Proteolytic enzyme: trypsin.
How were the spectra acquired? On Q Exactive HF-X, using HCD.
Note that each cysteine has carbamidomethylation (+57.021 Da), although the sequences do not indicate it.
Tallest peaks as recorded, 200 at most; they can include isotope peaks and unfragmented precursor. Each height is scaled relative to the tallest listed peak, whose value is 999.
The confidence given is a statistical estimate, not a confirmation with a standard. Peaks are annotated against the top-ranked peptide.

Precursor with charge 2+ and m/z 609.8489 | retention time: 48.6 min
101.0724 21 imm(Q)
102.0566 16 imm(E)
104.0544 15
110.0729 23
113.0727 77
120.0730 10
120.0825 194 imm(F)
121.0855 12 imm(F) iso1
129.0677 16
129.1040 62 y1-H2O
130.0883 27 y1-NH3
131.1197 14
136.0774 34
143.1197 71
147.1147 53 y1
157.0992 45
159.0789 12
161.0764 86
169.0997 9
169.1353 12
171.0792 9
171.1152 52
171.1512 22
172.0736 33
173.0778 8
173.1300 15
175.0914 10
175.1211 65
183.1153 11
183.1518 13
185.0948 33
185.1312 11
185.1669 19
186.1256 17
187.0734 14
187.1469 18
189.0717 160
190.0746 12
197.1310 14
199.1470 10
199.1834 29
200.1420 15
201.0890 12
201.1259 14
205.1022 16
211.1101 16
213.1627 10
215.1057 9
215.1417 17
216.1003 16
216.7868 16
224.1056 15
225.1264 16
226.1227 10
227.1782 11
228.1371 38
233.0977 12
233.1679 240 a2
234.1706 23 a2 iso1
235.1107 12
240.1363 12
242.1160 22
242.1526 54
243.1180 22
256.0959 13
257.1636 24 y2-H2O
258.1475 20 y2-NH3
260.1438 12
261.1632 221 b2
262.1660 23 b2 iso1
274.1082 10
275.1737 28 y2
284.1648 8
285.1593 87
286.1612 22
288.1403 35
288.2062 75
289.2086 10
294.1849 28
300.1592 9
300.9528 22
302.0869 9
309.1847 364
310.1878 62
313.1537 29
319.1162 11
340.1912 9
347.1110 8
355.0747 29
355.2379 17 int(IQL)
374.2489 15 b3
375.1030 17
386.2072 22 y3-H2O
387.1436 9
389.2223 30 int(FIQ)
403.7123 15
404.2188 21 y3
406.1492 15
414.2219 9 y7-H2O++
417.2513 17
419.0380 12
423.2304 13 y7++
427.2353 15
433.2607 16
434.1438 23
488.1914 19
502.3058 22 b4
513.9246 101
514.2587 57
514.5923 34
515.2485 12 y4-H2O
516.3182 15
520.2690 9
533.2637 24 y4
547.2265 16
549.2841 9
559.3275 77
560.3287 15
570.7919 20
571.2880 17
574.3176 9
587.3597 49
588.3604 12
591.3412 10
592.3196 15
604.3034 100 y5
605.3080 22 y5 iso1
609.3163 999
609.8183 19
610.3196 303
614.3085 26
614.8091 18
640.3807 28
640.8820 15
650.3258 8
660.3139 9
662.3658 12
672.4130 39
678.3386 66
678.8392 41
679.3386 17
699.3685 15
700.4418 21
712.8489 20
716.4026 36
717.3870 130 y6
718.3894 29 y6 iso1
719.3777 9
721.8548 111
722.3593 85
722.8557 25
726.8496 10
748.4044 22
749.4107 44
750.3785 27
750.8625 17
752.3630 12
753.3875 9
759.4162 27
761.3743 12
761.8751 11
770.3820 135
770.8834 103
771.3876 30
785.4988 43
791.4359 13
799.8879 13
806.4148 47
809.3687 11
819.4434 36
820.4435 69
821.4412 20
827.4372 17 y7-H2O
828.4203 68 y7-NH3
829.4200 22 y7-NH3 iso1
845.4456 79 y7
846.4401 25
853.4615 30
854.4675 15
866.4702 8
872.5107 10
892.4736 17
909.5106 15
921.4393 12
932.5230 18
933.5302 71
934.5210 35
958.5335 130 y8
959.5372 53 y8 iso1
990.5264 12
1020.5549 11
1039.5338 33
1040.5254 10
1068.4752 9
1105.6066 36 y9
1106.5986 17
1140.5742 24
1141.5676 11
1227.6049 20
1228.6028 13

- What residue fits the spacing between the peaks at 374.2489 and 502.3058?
  Between the peaks lies a gap of 128.0569, matching glutamine (Q), for which the residue mass is 128.0586.

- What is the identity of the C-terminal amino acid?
  Lysine (K)

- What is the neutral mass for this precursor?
  The expression (m/z − 1.00728) × 2 evaluates to 1217.683 Da.

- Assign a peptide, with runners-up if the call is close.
  - IFIQLAEEQK - confident, 99%
Probable second peptide in the scan: GMVPSGASTGEHEAVELR (3+, m/z 609.64): y1 at 175.12; b2 at 189.07; b3 at 288.14; y2 at 288.21; y3 at 417.25; y4 at 516.32; y5 at 587.36; y6 at 716.40; y7 at 853.46; y9 at 1039.53; y10 at 1140.57; y11 at 1227.60